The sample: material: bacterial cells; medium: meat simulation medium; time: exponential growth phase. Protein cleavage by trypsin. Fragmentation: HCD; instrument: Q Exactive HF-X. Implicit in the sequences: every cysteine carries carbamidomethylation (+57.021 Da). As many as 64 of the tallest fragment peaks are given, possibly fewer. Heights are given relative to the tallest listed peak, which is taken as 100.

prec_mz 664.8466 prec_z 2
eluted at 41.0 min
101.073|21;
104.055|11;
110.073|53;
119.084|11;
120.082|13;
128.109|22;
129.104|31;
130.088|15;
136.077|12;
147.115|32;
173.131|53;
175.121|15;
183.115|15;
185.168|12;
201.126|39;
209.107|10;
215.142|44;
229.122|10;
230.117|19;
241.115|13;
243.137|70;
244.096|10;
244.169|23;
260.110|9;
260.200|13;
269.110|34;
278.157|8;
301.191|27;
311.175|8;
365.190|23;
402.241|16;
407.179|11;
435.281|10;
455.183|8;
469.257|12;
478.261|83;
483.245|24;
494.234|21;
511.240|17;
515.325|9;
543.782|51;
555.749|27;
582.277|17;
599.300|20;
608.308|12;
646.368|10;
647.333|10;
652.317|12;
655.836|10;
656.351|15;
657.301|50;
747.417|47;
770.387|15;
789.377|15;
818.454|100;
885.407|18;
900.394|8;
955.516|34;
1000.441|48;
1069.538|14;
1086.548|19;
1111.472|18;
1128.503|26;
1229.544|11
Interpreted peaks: {"147.115": "y1", "244.169": "y2", "301.191": "y3", "402.241": "y4", "515.325": "y5", "646.368": "y6", "747.417": "y7", "818.454": "y8", "955.516": "y9", "478.261": "y9 2+", "1086.548": "y10", "543.782": "y10 2+", "608.308": "y11 2+", "243.137": "b2", "511.240": "b4", "582.277": "b5", "129.104": "y1-H2O", "130.088": "y1-NH3", "469.257": "y9-H2O 2+", "1069.538": "y10-NH3", "599.300": "y11-H2O 2+", "215.142": "a2", "483.245": "a4", "655.836": "precursor-H2O 2+", "209.107": "int(HA)", "241.115": "int(MH-CO)", "269.110": "int(MH)", "104.055": "imm(M)", "110.073": "imm(H)"}
Peptide call: LEMHATMLTGPK 85%; alternatively LEMHATMITGPK 15%
Molecular formula: C57H97N15O17S2
Calculated monoisotopic mass: 1327.6628 Da
Bond coverage: 11 of 11
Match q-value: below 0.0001
Neutral mass: 1327.679 Da
Residues whose order the peaks leave open: none
Likely also present: VTQDDLYESMK (2+), giving b2 201.126, y2 278.157, y3 365.190, y4 494.234, y5 657.301, y6 770.387, y8 1000.441, y9 1128.503, y10 1229.544